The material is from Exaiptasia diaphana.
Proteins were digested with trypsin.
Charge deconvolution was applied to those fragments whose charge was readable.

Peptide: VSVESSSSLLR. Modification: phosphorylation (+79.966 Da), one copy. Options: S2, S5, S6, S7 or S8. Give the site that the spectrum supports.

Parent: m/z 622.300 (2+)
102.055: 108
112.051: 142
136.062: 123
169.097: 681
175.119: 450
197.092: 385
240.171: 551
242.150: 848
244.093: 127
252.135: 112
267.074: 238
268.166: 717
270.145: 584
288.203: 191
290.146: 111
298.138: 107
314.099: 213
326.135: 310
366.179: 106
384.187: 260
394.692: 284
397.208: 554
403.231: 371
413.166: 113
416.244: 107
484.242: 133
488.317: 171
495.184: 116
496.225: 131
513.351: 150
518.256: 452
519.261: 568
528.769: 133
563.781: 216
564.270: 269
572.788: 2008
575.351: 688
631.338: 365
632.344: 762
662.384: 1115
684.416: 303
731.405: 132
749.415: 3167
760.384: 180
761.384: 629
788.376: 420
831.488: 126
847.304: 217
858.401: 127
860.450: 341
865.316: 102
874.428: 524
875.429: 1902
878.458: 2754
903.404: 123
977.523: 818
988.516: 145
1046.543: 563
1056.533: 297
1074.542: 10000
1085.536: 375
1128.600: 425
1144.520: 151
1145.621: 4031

Assigned site S2: VS(+79.97)VESSSSLLR. y(7) at 749.415, y(8) at 878.458 and y(9) at 977.523: consistent with S2, not with S5. Fits S2, not S6: y(6) at 662.384, y(7) at 749.415 and y(8) at 878.458. Fits S2, not S7: y(6) at 662.384, y(7) at 749.415 and y(8) at 878.458.

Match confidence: firm, 99%
Fragment annotation: {"y(1)": 175.119, "y(2)": 288.203, "y(4)": 488.317, "y(5)": 575.351, "y(6)": 662.384, "y(7)": 749.415, "y(8)": 878.458, "y(9)": 977.523, "y(10)": 1144.520, "b(2)": 267.074, "b(4)": 495.184, "y(7)-H2O": 731.405, "y(8)-H2O": 860.450, "y(10)-H3PO4": 1046.543, "b(2)-H3PO4": 169.097, "b(3)-H3PO4": 268.166, "b(4)-H3PO4": 397.208, "b(5)-H3PO4": 484.242, "E immonium": 102.055}